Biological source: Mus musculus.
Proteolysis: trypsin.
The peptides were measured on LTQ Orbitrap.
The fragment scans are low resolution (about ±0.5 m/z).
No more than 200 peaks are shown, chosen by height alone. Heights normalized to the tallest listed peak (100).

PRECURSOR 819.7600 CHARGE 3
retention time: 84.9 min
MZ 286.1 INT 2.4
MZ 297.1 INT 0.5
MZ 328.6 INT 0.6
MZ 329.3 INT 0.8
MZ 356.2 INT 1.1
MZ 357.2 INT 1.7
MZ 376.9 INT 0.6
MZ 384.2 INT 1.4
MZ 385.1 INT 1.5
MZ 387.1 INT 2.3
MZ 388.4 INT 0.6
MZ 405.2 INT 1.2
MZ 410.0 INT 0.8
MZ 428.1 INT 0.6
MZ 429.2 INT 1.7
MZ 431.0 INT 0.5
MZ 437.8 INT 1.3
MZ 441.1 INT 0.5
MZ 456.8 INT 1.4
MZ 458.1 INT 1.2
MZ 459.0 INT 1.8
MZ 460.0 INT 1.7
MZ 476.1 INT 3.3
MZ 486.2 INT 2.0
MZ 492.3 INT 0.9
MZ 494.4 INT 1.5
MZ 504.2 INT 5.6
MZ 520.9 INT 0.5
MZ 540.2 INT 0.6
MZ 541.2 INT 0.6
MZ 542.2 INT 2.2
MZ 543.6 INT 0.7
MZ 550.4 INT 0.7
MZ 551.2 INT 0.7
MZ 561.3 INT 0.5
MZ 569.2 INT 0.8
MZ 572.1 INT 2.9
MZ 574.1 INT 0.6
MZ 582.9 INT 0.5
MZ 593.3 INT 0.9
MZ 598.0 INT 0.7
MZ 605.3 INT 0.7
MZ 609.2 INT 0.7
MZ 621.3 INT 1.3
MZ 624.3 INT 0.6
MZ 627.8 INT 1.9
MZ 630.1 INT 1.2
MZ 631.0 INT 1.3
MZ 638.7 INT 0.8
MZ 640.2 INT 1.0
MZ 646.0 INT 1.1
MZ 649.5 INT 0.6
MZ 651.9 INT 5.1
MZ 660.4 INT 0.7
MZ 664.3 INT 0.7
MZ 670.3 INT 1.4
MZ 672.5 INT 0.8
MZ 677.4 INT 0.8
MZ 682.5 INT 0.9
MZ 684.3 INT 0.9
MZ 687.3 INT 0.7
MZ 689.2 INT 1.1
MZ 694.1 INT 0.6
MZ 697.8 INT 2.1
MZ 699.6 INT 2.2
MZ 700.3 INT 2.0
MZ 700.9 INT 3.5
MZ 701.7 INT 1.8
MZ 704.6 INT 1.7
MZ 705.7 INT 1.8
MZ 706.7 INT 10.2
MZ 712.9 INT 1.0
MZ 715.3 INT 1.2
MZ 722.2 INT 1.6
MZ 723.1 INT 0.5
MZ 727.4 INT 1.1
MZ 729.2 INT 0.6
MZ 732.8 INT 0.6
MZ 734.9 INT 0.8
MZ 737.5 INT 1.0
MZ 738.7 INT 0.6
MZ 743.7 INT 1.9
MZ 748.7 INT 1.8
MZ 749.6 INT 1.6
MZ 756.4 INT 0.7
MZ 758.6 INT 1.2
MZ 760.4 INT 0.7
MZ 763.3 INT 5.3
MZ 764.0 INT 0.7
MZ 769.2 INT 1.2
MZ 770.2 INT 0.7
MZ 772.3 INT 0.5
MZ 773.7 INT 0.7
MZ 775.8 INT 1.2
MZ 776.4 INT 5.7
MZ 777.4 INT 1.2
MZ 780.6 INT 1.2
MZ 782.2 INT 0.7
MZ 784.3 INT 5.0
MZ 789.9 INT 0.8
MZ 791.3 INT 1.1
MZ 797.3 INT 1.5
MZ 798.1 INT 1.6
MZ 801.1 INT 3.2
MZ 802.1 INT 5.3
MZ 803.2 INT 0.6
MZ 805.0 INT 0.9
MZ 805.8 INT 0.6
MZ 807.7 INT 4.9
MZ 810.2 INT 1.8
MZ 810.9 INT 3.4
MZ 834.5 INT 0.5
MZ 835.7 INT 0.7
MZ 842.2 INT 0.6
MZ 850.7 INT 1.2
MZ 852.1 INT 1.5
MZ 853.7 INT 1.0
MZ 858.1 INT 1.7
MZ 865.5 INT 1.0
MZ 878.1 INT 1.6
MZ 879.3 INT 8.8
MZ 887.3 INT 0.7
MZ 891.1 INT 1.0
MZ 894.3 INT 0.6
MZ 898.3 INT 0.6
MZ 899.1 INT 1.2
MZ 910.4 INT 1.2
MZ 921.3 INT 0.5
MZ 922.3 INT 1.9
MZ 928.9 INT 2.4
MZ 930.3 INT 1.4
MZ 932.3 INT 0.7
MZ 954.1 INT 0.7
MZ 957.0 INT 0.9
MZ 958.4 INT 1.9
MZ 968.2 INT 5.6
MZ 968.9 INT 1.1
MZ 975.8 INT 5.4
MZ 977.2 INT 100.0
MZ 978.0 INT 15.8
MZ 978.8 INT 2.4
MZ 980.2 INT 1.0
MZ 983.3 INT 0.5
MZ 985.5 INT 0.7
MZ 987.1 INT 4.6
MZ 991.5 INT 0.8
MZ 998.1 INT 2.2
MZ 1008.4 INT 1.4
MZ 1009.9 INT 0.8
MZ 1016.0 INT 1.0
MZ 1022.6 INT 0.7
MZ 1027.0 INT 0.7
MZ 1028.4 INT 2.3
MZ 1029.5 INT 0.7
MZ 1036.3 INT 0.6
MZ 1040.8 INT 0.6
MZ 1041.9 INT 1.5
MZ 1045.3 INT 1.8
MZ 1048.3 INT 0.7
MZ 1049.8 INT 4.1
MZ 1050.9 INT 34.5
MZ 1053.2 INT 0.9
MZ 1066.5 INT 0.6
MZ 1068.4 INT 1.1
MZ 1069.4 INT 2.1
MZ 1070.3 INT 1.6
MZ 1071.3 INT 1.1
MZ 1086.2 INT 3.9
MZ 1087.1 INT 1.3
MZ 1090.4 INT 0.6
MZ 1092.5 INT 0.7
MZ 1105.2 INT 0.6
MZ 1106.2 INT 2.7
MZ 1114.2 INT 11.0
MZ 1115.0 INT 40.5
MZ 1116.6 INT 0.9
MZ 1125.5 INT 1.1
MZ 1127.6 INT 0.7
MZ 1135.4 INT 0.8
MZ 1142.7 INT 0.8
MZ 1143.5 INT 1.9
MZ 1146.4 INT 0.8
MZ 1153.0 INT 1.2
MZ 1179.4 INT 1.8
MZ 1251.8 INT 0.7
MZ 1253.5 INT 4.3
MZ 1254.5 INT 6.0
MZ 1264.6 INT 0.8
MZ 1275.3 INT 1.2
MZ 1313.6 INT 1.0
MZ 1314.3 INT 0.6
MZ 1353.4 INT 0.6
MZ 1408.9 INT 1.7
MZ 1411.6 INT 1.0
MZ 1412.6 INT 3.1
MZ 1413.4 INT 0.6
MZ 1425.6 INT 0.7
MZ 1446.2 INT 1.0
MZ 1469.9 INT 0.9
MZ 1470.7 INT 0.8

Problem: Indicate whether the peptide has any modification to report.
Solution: Reportable modification: yes; a heavy SILAC label on K24.

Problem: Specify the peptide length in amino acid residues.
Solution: 24 residues.

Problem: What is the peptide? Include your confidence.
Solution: VEGAFPVTMLPGDGVGPELMHAVK[+6.0201]
Certainty: 0.99

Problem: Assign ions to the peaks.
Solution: 987.1 -> y9, 1412.6 -> y14, 706.7 -> y14^2+, 763.3 -> y15^2+, 879.3 -> y17^2+, 928.9 -> y18^2+, 977.2 -> y19^2+, 651.9 -> y19^3+, 1050.9 -> y20^2+, 700.9 -> y20^3+, 1115.0 -> y22^2+, 504.2 -> b5, 801.1 -> b8, 1069.4 -> y10-17, 968.2 -> y19-18^2+, 1114.2 -> a11, 1070.3 -> y10-17 isotope, 1413.4 -> y14 isotope

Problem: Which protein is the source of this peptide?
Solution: Isocitrate dehydrogenase [NAD] subunit, mitochondrial (Idh3b, Q91VA7), residues 44 to 67.